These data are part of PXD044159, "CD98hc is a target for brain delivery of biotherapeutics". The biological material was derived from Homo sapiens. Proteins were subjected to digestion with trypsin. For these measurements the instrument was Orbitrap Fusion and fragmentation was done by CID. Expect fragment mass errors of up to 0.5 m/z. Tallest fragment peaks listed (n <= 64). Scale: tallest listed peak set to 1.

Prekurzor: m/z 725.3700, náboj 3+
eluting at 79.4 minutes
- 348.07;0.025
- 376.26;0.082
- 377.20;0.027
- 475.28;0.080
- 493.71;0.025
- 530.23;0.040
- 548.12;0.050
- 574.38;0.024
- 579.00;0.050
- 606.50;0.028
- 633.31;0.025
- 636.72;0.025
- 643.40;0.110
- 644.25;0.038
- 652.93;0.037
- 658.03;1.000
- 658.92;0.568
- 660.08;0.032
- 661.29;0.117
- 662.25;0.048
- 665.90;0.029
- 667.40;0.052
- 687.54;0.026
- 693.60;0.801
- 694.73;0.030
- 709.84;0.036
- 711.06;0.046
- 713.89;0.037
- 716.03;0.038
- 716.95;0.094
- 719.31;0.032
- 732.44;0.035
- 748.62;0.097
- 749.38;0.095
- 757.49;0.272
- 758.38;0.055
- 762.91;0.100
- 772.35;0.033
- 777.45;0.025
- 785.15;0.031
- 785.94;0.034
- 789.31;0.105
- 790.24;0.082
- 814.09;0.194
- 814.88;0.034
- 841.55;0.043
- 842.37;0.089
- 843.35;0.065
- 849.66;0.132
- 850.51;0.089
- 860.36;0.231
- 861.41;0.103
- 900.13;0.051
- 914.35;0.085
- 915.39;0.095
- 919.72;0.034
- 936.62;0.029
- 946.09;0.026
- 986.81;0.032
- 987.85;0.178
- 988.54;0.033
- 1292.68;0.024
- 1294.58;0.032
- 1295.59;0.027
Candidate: TVFEALQAPAC[+57.0215]HENMVK[+229.1629], probability 99%
Modifications: carbamidomethylation on C11 and a TMT 6/10/11-plex tag on K17; Chemical formula: C92[13C]4H153N24[15N]O28S2; Monoisotopic mass: 2173.0863 Da; Cleavages seen: 10 of 16; Organism: Homo sapiens
Annotated peaks:
- y9 2+, 658.03
- y10 2+, 693.60
- y11 2+, 757.49
- b8, 860.36
- y12 2+, 814.09
- y15 2+, 987.85
- y13 2+, 849.66
- b6, 661.29
- b7, 789.31
- b8 isotope, 861.41
- b8-H2O, 842.37
- y14 2+, 914.35
- y1, 376.26
- y2, 475.28
- b5, 548.12
- b6 isotope, 662.25
- b5-H2O, 530.23
- b7-NH3, 772.35
- y1 isotope, 377.20
- y6 2+, 493.71
- b3, 348.07
- a6, 633.31